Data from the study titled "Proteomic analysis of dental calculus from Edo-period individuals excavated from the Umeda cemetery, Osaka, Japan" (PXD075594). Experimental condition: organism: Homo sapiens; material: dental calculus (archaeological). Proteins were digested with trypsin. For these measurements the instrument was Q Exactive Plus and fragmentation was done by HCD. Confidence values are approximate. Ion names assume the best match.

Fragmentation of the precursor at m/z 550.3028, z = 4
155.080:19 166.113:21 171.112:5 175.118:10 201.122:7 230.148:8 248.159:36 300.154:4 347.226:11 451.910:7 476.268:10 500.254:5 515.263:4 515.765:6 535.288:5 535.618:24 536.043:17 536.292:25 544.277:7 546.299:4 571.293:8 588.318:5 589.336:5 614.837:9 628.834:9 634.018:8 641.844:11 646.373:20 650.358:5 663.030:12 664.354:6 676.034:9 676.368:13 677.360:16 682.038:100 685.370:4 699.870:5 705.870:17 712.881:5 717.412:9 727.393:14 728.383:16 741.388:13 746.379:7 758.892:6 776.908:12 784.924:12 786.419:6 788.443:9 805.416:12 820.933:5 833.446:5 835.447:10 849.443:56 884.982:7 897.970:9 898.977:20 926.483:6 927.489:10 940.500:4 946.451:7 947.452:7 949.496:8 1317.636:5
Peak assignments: 155.080 is b2, 171.112 is internal-GL, 201.122 is internal-SL, 230.148 is y2-H2O, 248.159 is y2, 300.154 is internal-GLE, 347.226 is y3, 476.268 is y4, 536.043 is y21++++, 536.292 is y21++++ isotope, 634.018 is y18+++, 641.844 is b13++, 646.373 is y6, 663.030 is y19+++, 682.038 is y20+++, 705.870 is b14++, 717.412 is y7, 741.388 is b15++, 776.908 is b16++, 788.443 is y8, 805.416 is b17++, 835.447 is y16-NH3++, 926.483 is b19++
Rank 1: GPGSGRETAIRSLQAAGLEVTK - very high
Modified residues: none
Mass error: +0.3 ppm
Matched intensity: 49%
Backbone bonds with an ion: 12 of 21
Neutral mass: 2197.182 Da